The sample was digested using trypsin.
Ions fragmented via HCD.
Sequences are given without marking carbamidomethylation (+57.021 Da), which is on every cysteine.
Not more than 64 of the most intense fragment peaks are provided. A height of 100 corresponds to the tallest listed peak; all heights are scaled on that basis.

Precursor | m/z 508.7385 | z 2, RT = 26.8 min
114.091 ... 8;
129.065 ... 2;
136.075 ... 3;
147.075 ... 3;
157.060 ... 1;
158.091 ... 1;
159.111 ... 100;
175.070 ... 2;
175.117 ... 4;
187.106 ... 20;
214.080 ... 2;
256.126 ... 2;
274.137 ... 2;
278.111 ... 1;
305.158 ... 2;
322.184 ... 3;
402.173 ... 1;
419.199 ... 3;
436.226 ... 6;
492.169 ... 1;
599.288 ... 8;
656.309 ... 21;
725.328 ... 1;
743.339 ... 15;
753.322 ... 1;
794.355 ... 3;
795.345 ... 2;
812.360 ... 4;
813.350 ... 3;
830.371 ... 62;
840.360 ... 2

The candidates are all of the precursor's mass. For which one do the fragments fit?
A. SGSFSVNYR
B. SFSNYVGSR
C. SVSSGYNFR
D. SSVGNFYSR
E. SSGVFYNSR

Answer: C
Matches among the b and y ions: 1 for A, 1 for B, 9 for C, 4 for D and 2 for E.

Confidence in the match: very strong
Ion assignments: 175.12 is y1, 322.18 is y2, 436.23 is y3, 599.29 is y4, 656.31 is y5, 743.34 is y6, 830.37 is y7, 187.11 is b2, 274.14 is b3, 158.09 is y1-NH3, 305.16 is y2-NH3, 419.20 is y3-NH3, 725.33 is y6-H2O, 812.36 is y7-H2O, 813.35 is y7-NH3, 256.13 is b3-H2O, 159.11 is a2, 147.08 is int. SS-CO, 157.06 is int. SS-H2O, 175.07 is int. SS, 278.11 is int. YN, 136.08 is Y immonium